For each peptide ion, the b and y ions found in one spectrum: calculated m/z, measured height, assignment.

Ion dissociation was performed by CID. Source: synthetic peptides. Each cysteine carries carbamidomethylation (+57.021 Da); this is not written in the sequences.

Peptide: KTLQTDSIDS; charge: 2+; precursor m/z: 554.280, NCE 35
221.077 27 y2
334.161 2 y3
343.234 6 b3
421.193 6 y4
444.245 6 b8++
471.293 52 b4
501.759 100 b9++
536.220 33 y5
572.340 10 b5
637.268 17 y6
687.367 12 b6
765.326 8 y7
774.399 12 b7
887.483 65 b8
1002.510 15 b9

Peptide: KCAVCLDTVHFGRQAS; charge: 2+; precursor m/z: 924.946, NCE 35
360.170 2 b3
459.238 3 b4
461.247 3 y4
518.268 14 y5
524.252 2 b9++
559.273 3 y10++
592.781 1 b10++
619.269 4 b5
665.337 26 y6
666.315 8 b11++
694.826 2 b12++
695.830 6 y12++
732.353 9 b6
745.364 2 y13++
772.877 14 b13++
780.883 8 y14++
802.395 40 y7
836.906 15 b14++
847.380 24 b7
860.898 48 y15++
872.424 100 b15++
901.464 9 y8
948.428 2 b8
1002.512 39 y9
1047.496 13 b9
1117.538 16 y10
1184.555 12 b10
1230.623 8 y11
1331.624 17 b11
1388.645 2 b12
1390.653 19 y12
1489.722 6 y13
1544.746 1 b13
1560.759 5 y14
1720.789 2 y15

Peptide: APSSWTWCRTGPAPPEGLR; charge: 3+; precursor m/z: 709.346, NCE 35
237.637 1 y4++
256.129 2 b3
334.690 15 y6++
343.161 4 b4
345.224 5 y3
418.735 6 y8++
447.246 2 y9++
474.267 2 y4
497.769 1 y10++
529.241 6 b5
566.753 5 b9++
571.320 7 y5
575.820 17 y11++
617.277 5 b10++
630.288 4 b6
645.788 10 b11++
655.835 30 y12++
668.373 35 y6
694.314 9 b12++
729.833 8 b13++
739.410 6 y7
748.875 52 y13++
778.359 2 b14++
799.399 100 y14++
816.367 3 b7
826.886 1 b15++
836.462 18 y8
891.407 7 b16++
892.438 51 y15++
893.484 29 y9
935.954 45 y16++
976.398 5 b8
979.471 76 y17++
994.532 4 y10
1027.997 4 y18++
1290.568 5 b11
1458.658 2 b13

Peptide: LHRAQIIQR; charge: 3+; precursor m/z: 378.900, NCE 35
175.119 4 y1
204.129 4 b3++
251.150 18 b2
265.176 2 y4++
303.178 30 y2
329.206 2 y5++
360.219 18 b6++
416.262 27 y3
442.775 100 y7++
478.288 11 b4
480.791 4 b8++
511.304 95 y8++
529.346 12 y4
606.347 5 b5
719.431 4 b6
728.441 4 y6